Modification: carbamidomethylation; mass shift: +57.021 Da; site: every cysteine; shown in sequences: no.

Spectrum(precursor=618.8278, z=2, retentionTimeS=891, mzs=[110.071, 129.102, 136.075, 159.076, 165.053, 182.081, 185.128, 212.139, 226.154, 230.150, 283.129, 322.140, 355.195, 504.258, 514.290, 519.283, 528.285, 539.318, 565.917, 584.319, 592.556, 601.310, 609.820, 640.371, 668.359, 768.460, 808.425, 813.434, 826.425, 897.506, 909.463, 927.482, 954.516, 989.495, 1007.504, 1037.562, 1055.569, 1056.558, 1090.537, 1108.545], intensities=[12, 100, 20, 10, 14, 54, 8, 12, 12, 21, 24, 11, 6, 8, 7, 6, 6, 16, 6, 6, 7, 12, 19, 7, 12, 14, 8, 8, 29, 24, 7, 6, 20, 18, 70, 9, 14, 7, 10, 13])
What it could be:
* KTPKEAIEGTY (confidence 99%)
Molecular formula: C55H89N13O19 | Calculated mass: 1235.6398 Da | Precursor error: +1.0 ppm | Backbone bonds with an ion: 6 of 10 | Observed mass: 1235.641 Da
Marked peaks: Y immonium at 136.075, int(GT) at 159.076, y1 at 182.081, int(AI) at 185.128, b2-H2O at 212.139, int(PK) at 226.154, b2 at 230.150, y2 at 283.129, y3-H2O at 322.140, int(PKE) at 355.195, y9++ at 504.258, b10-H2O++ at 519.283, b10++ at 528.285, int(PKEAI) at 539.318, precursor-H2O++ at 609.820, int(PKEAIE) at 668.359, b7 at 768.460, b8 at 897.506, b9 at 954.516, y9-H2O at 989.495, y9 at 1007.504, b10-H2O at 1037.562, b10 at 1055.569, y10-H2O at 1090.537, y10 at 1108.545

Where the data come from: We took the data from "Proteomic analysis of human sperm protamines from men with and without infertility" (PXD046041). Organism of origin: Homo sapiens. Conditions of this sample: material: sperm; extract: acid-extracted protamines, gel bands of protamine 1 and 2. Digestion enzyme: chymotrypsin. The data come from Orbitrap Fusion Lumos.